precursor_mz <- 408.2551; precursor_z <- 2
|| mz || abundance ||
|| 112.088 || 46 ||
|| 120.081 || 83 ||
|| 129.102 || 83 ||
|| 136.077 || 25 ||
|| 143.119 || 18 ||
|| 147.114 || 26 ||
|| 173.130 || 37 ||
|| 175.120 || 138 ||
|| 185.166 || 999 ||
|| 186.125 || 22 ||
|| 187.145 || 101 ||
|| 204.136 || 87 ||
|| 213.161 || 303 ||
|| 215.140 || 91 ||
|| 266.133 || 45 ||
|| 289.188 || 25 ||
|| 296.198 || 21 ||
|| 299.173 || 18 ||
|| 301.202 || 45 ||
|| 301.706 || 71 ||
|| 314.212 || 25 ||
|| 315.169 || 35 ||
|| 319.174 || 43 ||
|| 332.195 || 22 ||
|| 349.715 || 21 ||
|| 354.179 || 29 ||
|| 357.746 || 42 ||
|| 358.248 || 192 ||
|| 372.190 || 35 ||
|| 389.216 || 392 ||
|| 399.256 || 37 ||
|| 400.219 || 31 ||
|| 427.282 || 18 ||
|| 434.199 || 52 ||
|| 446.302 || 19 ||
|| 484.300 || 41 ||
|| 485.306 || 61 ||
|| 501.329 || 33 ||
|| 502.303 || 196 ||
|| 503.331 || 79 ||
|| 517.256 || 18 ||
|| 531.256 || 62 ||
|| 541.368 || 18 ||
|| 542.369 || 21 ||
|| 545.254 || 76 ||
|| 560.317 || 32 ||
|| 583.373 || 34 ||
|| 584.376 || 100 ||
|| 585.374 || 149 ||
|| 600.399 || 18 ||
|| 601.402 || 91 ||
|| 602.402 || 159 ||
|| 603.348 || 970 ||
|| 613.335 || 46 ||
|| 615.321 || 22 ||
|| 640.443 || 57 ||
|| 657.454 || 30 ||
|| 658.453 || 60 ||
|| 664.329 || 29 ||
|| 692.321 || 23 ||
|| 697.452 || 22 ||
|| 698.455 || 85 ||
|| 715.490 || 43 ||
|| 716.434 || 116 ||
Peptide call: VITIGQGK
Reliability: secure
Chemical formula: C36H66N10O11
Backbone bonds with an ion: 7 of 7
Assigned peaks:
ion	m/z
y1-H2O	129.102
y1	147.114
a2	185.166
y2-H2O	186.125
internal-IT-CO	187.145
y2	204.136
b2	213.161
internal-IT	215.140
b3-H2O	296.198
internal-IGQ	299.173
b3	314.212
y3-NH3	315.169
y3	332.195
y7-H2O++	349.715
y4-NH3	372.190
y4	389.216
internal-TIGQ	400.219
y5	502.303
y6	603.348
y7	716.434
Probably co-isolated: MRAGEFPDGSR, charge 3, m/z 408.19; its peaks: y1 175.120, y3 319.174, y4 434.199, y5 531.256, b5 545.254, b6 692.321

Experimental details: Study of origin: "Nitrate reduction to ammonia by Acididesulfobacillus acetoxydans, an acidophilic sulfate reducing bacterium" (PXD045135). The sample was prepared from Acididesulfobacillus acetoxydans. Protease used: trypsin. These are HCD spectra acquired on Orbitrap Exploris 480.